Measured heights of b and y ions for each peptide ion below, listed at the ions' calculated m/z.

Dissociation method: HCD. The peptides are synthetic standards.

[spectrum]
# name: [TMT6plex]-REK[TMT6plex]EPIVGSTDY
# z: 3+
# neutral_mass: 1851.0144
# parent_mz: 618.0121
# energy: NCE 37
Product m/z, rel. int., assignment
182.081, 67, y1
297.108, 38, y2
386.271, 4, b1
436.790, 7, b3++
501.311, 52, b4++
515.314, 5, b2
549.837, 28, b5++
606.379, 100, b6++
655.913, 49, b7++
684.424, 76, b8++
727.940, 50, b9++
778.464, 15, b10++
835.978, 90, b11++
1001.614, 7, b4
1211.751, 7, b6

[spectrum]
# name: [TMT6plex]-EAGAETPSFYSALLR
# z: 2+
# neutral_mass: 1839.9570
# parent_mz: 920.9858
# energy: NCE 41
Product m/z, rel. int., assignment
175.119, 100, y1
288.203, 7, y2
359.213, 55, b1
401.287, 5, y3
430.250, 18, b2
472.324, 6, y4
487.271, 27, b3
558.308, 24, b4
559.356, 4, y5
687.351, 37, b5
722.420, 4, y6
788.399, 37, b6
869.488, 3, y7
885.452, 2, b7
972.484, 10, b8
1053.573, 14, y9
1119.552, 5, b9
1154.620, 6, y10
1282.615, 1, b10
1283.663, 3, y11
1354.700, 2, y12
1369.647, 1, b11
1411.722, 4, y13
1440.684, 1, b12
1482.759, 6, y14

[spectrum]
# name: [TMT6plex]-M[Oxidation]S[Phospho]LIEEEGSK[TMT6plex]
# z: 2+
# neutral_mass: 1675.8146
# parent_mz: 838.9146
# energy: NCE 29
Product m/z, rel. int., assignment
376.276, 60, y1
377.206, 49, b1
463.308, 28, y2
520.329, 92, y3
544.204, 17, b2
649.372, 55, y4
770.372, 25, b4
778.414, 68, y5
899.415, 12, b5
907.457, 100, y6
1020.541, 77, y7
1133.625, 77, y8
1300.624, 10, y9

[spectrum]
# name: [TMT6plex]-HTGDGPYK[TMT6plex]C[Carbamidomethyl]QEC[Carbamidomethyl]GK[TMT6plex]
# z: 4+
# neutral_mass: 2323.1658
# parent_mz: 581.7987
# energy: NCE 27
Product m/z, rel. int., assignment
263.153, 5, b3++
297.168, 33, y3++
320.666, 22, b4++
349.177, 24, b5++
361.689, 6, y4++
367.229, 9, b1
376.276, 7, y1
397.703, 24, b6++
425.718, 7, y5++
433.297, 73, y2
438.912, 53, b8+++
479.235, 19, b7++
492.255, 23, b9+++
505.733, 16, y6++
534.941, 49, b10+++
543.283, 31, y9+++
562.290, 19, y10+++
577.956, 100, b11+++
593.328, 93, y3
631.299, 23, b12+++
640.325, 23, b4
653.322, 7, y13+++
657.864, 58, b8++
684.362, 41, y7++
697.347, 30, b5
722.370, 42, y4
737.879, 20, b9++
765.894, 14, y8++
801.909, 19, b10++
814.420, 10, y9++
842.931, 7, y10++
850.429, 10, y5
866.430, 22, b11++
900.445, 5, y11++
1010.460, 10, y6

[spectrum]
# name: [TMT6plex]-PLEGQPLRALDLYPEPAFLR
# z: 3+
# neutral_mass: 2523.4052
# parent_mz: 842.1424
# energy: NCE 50
Product m/z, rel. int., assignment
175.119, 100, y1
288.203, 15, y2
327.223, 5, b1
435.271, 6, y3
440.307, 35, b2
560.837, 7, b8++
569.350, 48, b3
603.361, 63, y5
626.371, 29, b4
710.411, 43, b11++
754.430, 62, b5
766.954, 6, b12++
829.457, 16, y7
848.485, 3, b13++
851.482, 18, b6
964.567, 11, b7
992.520, 4, y8
1099.602, 4, y19++
1105.604, 15, y9

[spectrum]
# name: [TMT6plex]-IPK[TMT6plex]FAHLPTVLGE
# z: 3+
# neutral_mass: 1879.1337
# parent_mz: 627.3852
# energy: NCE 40
Product m/z, rel. int., assignment
148.060, 5, y1
205.082, 8, y2
318.166, 2, y3
343.254, 13, b1
399.286, 3, b3++
440.307, 1, b2
472.820, 6, b4++
508.339, 53, b5++
576.868, 100, b6++
615.335, 2, y6
633.410, 38, b7++
681.937, 2, b8++
732.461, 3, b9++
1015.670, 2, b5